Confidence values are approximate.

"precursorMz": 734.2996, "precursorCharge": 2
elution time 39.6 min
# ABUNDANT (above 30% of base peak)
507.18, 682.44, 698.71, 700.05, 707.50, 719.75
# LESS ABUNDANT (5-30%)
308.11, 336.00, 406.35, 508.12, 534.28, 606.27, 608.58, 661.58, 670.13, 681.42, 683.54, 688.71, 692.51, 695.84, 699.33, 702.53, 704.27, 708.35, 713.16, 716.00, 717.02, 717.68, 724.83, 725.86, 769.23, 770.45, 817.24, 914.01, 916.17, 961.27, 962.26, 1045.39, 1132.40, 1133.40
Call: (cam)-DYSEM(ox)YVTC(cam)AR
Probability correct: 60%
Also possible: D(cam)YSEM(ox)YVTC(cam)AR (confidence 10%); something else (confidence 30%)
Same sequence; the site is what is uncertain.
Observed mass: 1466.585 Da
Assigned peaks under the best match:
- 308.11: a2
- 336.00: b2
- 507.18: y4
- 508.12: y4 isotope
- 606.27: y5
- 699.33: b5
- 769.23: y6
- 961.27: b7
- 962.26: b7 isotope
- 1045.39: y8
- 1132.40: y9
- 1133.40: y9 isotope

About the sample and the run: Recorded for this sample: material: liver. Cleaved with trypsin. The peptide ions were fragmented by CID. Fragment masses are of low resolution, good to about 0.5 m/z.